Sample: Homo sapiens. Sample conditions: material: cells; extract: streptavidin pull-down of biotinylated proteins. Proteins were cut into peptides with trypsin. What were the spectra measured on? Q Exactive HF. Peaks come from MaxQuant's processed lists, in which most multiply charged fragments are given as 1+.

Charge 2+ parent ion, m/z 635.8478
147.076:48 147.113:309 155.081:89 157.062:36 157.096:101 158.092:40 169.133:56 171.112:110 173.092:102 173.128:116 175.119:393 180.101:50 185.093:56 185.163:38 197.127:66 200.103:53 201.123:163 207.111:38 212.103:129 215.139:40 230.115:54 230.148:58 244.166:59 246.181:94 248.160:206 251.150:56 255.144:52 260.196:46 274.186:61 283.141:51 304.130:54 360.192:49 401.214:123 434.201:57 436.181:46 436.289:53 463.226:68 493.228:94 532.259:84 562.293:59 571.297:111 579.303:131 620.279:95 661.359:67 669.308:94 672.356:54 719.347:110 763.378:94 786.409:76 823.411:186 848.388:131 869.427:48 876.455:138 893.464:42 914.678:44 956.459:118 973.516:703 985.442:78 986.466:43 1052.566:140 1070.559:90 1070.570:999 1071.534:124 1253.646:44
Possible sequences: {"ISPPIKEEETK": 0.99}
Molecular formula: C56H95N13O20 | Calculated mass: 1269.6816 Da | Protein: Zinc finger CCCH domain-containing protein 14 (ZC3H14, Q6PJT7) | Residues: 408-418 | Protein's organism: Homo sapiens | Residues the ladder does not order: K6-E9
What each peak is:
147.113,y1
157.096,int(SP-28)
173.128,a2
185.093,int(SP)
201.123,b2
230.148,y2-18
248.160,y2
436.289,int(PPIK)
579.303,y10^2
763.378,y6
876.455,y7
973.516,y8
1052.566,y9-18
1070.570,y9